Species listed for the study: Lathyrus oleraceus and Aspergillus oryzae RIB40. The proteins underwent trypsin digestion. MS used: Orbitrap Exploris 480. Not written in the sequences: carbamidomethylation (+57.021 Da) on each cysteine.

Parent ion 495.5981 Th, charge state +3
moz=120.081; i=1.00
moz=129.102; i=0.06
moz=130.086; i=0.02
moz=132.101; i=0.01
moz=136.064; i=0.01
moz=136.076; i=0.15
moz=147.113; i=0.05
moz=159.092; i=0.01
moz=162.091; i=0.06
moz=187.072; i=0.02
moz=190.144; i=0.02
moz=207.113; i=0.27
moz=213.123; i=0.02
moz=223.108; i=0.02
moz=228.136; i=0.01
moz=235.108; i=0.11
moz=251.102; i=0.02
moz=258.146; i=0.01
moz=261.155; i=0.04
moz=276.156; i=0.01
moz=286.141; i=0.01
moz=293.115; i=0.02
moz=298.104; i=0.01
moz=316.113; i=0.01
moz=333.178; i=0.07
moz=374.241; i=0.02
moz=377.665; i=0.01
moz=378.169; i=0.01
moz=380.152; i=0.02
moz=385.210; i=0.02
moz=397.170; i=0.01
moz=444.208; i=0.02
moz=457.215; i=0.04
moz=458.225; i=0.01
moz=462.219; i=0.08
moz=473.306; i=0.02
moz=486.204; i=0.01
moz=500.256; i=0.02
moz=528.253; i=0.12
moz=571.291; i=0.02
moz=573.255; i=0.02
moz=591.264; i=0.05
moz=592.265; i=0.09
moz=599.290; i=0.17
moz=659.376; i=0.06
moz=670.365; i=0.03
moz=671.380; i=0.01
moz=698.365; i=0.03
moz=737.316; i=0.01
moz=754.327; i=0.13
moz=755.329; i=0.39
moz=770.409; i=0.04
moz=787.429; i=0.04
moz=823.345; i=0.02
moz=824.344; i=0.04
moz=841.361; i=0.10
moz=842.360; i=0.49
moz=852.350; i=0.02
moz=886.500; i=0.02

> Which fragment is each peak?
599.290 b6, 528.253 b5, 659.376 y6, 129.102 y1-H2O, 147.113 y1, 787.429 y7, 770.409 y7-NH3, 457.215 b4, 261.155 y2, 698.365 b7, 670.365 a7, 130.086 y1-NH3, 886.500 y8, 374.241 y3, 473.306 y4, 500.256 a5, 385.210 y7-H2O++

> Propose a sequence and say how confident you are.
RDANAAVQGEVLNK (prob. 0.99)
Further peaks fit a co-eluting peptide: FSYEEGEK, 2+, precursor 494.72. Ions: 235.108 b2, 276.156 y2, 333.178 y3, 462.219 y4, 591.264 y5, 754.327 y6, 841.361 y7